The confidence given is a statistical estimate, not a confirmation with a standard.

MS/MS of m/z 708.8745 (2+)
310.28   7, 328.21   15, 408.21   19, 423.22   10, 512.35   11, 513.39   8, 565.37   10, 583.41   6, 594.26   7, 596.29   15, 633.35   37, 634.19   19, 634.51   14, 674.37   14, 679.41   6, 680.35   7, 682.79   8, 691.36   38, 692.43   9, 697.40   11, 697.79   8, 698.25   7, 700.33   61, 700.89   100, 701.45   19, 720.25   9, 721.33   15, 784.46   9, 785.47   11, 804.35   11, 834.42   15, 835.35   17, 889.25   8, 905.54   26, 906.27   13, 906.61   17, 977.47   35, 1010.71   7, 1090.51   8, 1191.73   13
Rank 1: IITIAANSPGATC[Carbamidomethyl]K [99%]
Modifications: carbamidomethylation on C13
Calculated mass: 1415.7443 Da
Error: -6.9 ppm
Explained intensity: 43%
Backbone bonds with an ion: 7 of 13
Protein's organism: Prymnesium parvum
Observed mass: 1415.734 Da
Peaks accounted for: 700.33 parent-H2O^2; 633.35 y6; 905.54 y9; 634.19 y6 isotope; 408.21 y3; 596.29 y12^2; 328.21 b3; 834.42 y8; 512.35 b5; 697.40 b7; 423.22 b4-H2O; 565.37 b6-H2O; 784.46 b8; 720.25 y7; 680.35 b7-NH3; 310.28 b3-H2O; 679.41 b7-H2O; 583.41 b6

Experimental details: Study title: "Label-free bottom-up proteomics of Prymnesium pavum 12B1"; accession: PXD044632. Organism of origin: Prymnesium parvum. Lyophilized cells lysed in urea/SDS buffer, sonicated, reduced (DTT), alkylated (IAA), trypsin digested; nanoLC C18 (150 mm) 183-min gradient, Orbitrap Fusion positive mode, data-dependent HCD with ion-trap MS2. Recorded for this sample: strain: 12B1; material: lyophilized cell pellet; extract: tryptic peptides (urea/SDS lysate). The digest was prepared with trypsin. Instrument: Orbitrap Fusion (fragmentation by CID). MS2 resolution: low (0.5 m/z tolerance).